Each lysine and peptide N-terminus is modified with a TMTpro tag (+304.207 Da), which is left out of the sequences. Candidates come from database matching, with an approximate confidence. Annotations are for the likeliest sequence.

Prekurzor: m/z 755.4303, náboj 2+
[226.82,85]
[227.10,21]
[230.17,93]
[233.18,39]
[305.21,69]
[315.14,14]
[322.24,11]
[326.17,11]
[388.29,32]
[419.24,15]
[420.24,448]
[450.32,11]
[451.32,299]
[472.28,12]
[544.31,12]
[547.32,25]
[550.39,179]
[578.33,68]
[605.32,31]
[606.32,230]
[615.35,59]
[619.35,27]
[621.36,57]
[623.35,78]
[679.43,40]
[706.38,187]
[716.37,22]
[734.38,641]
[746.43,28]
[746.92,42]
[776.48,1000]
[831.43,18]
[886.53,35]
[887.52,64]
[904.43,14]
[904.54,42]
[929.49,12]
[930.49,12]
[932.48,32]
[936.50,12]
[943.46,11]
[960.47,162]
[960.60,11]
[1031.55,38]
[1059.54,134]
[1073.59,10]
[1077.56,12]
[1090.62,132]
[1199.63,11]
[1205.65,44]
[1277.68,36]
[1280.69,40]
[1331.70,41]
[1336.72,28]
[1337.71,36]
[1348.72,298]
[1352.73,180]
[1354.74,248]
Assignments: 451.32 y1, 550.39 y2, 679.43 y3, 776.48 y4, 904.54 y5, 1090.62 y6, 420.24 b1, 606.32 b2, 734.38 b3, 831.43 b4, 960.47 b5, 1059.54 b6, 886.53 y5-H2O, 887.52 y5-NH3, 1073.59 y6-NH3, 716.37 b3-H2O, 943.46 b5-NH3, 578.33 a2, 706.38 a3, 932.48 a5, 1031.55 a6, 746.43 precursor-H2O++, 746.92 precursor-NH3++, 227.10 internal PE, 315.14 internal WQ, 326.17 internal PEV, 305.21 intact tag
Call: DWQPEVK (confidence 0.99)
Modified residues: only the fixed ones | Chemical formula: C57[13C]14H110N12[15N]4O19 | Mass error: -1.6 ppm | Bonds covered: 6 of 6 | Residues the ladder does not order: none

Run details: The digesting enzyme was trypsin. Acquired on Orbitrap Fusion Lumos.